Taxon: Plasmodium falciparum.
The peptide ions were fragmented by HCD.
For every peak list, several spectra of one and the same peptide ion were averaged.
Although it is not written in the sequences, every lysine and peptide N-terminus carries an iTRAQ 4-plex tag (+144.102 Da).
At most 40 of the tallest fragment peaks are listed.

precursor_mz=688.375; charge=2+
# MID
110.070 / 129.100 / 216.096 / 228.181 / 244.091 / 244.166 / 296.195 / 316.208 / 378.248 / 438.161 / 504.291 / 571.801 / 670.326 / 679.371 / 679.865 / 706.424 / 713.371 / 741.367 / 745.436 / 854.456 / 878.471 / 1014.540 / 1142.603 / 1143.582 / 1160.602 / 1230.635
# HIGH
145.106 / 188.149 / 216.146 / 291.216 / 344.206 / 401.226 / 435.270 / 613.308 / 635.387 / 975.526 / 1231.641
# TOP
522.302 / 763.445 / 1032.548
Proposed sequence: AQGPDGALSGSK (99%)
Modifications: only the fixed ones
Cleavages seen: 11 of 11
Order taken from the database: none
What each peak is: 145.106: intact tag, 216.146: b1, 244.091: int(DGA), 291.216: y1, 316.208: a2, 344.206: b2, 378.248: y2, 401.226: b3, 435.270: y3, 504.291: y4-H2O, 522.302: y4, 571.801: y11-H2O++, 613.308: b5, 635.387: y5, 670.326: b6, 679.371: precursor-H2O++, 679.865: precursor-NH3++, 706.424: y6, 713.371: a7, 741.367: b7, 745.436: y7-H2O, 763.445: y7, 854.456: b8, 878.471: y8, 975.526: y9, 1014.540: y10-H2O, 1032.548: y10, 1142.603: y11-H2O, 1143.582: y11-NH3, 1160.602: y11